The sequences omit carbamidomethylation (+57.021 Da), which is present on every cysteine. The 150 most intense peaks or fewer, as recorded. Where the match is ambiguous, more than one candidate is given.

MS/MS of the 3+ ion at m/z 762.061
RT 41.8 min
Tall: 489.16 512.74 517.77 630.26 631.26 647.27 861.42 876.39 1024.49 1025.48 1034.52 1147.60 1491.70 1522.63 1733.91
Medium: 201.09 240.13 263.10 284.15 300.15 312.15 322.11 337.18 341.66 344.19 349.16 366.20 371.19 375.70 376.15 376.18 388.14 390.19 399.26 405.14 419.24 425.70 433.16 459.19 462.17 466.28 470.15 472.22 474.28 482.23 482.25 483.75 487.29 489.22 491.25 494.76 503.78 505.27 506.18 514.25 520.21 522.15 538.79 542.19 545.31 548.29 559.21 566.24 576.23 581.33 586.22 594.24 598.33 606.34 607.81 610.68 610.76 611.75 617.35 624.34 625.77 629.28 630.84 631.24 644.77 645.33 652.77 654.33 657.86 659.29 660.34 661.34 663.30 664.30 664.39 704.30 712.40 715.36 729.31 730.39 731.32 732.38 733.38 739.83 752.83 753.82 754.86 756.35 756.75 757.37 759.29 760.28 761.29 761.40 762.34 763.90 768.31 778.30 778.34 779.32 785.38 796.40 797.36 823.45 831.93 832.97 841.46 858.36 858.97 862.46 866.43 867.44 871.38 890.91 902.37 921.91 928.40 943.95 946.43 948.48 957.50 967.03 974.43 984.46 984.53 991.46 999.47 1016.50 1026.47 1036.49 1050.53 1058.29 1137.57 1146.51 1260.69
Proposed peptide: ENTLHSIAPALIYEEEDLVK
Est. probability: 90%
Modified residues: none; Elemental formula: C102H162N24O35; Calculated mass: 2283.1634 Da; Explained intensity: 20%; Cleavages seen: 9 of 19; Protein match: Ribonuclease E (rne, A0A0H3CAR6); Residues: 254-273; Neutral mass: 2283.161 Da; Residues whose order the peaks leave open: E1-S6, I7-A8, D17-K20
Explained peaks: 240.13 -> internal APA, 341.66 -> b6^2+, 474.28 -> y4, 482.25 -> b9^2+, 512.74 -> y8^2+, 517.77 -> b10^2+, 630.84 -> b12^2+, 712.40 -> b13^2+, 715.36 -> y6-NH3, 732.38 -> y6, 861.42 -> y7, 866.43 -> b8, 1016.50 -> b10-H2O, 1024.49 -> y8, 1025.48 -> y8 isotope, 1034.52 -> b10, 1137.57 -> y9, 1147.60 -> b11, 1260.69 -> b12

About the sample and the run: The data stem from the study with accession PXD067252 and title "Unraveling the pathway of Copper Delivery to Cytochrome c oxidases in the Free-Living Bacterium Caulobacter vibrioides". The material is from Caulobacter vibrioides NA1000. Experimental condition: strain: NA1000; material: whole cells. Peptides were produced with trypsin as the protease. The spectra were recorded on timsTOF Pro.